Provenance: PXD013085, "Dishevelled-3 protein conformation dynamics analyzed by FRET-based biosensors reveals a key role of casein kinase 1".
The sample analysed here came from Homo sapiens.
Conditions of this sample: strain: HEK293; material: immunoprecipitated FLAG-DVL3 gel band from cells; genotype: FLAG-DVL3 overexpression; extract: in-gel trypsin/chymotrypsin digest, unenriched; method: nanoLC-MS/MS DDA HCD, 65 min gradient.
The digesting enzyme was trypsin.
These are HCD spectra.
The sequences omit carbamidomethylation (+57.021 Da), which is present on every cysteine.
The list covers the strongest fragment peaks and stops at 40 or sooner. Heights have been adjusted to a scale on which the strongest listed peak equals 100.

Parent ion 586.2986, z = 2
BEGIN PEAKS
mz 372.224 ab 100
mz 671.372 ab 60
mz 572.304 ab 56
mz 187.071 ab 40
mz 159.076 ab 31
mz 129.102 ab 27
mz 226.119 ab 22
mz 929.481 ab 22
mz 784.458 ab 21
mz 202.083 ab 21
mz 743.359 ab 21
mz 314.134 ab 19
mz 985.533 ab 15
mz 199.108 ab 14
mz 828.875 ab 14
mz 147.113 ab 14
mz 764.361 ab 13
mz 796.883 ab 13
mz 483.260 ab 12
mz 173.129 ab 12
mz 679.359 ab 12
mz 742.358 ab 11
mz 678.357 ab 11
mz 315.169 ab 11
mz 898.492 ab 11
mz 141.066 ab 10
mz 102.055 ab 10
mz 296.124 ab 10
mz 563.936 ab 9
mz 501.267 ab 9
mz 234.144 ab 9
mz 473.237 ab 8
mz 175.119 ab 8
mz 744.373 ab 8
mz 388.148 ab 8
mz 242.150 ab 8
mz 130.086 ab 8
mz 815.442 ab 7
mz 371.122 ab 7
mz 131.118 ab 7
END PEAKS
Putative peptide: GESNLVAEPQK - confident, 99%
Calculated monoisotopic mass: 1170.5881 Da; Protein match: Condensin complex subunit 2 (NCAPH, Q15003); Specificity: one end was not made by the enzyme
Explained peaks:
ion	m/z
immonium E	102.06
y1-H2O+	129.10
y1-NH3+	130.09
y1+	147.11
a2+	159.08
b2+	187.07
int SN	202.08
int PQ	226.12
int SNL	315.17
b4-NH3+	371.12
y3+	372.22
b4+	388.15
y4-H2O+	483.26
y4+	501.27
y5+	572.30
y6+	671.37
y7+	784.46
y8+	898.49
y9+	985.53